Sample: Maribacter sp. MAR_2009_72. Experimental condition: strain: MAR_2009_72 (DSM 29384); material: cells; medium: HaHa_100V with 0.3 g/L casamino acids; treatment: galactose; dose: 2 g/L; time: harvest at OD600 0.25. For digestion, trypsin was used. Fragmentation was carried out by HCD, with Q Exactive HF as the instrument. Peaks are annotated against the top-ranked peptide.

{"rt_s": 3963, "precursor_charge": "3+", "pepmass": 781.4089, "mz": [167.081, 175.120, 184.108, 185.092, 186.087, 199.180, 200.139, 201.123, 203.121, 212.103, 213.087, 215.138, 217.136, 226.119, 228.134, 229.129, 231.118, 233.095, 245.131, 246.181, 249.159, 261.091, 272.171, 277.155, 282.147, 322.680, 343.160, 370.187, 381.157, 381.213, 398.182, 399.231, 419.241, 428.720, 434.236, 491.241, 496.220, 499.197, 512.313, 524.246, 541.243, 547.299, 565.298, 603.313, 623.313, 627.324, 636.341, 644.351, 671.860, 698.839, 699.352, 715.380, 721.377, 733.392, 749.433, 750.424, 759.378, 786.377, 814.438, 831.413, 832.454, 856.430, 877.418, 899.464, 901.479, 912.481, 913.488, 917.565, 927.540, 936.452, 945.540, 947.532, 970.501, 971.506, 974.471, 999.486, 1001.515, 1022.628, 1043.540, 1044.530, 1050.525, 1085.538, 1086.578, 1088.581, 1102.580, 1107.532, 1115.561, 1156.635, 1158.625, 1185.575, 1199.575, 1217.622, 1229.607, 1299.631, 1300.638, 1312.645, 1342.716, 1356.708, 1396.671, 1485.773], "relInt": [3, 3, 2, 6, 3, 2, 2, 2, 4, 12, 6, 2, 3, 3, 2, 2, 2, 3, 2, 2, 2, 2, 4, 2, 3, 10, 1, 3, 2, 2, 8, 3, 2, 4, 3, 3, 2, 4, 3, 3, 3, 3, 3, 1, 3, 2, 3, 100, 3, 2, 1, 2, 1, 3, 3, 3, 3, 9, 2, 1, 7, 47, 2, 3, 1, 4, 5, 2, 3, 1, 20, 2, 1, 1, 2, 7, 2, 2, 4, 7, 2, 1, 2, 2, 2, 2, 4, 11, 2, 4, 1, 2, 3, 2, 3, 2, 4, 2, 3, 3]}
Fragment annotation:
y1: 175.120
internal-PGA: 226.119
y2: 272.171
y6^2: 322.680
internal-PNW: 398.182
y3: 419.241
y5: 547.299
y6-NH3: 627.324
y6: 644.351
y12^2: 699.352
y11: 1300.638
Suggested sequence: RTGFPTTLAPNWELNPGAFPR
Conf.: probable
PTMs: none
Elemental formula: C108H160N30O29
Theoretical neutral mass: 2341.1967 Da
Explained intensity: 30%
Bonds covered: 7 of 20
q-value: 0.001
Observed mass: 2341.205 Da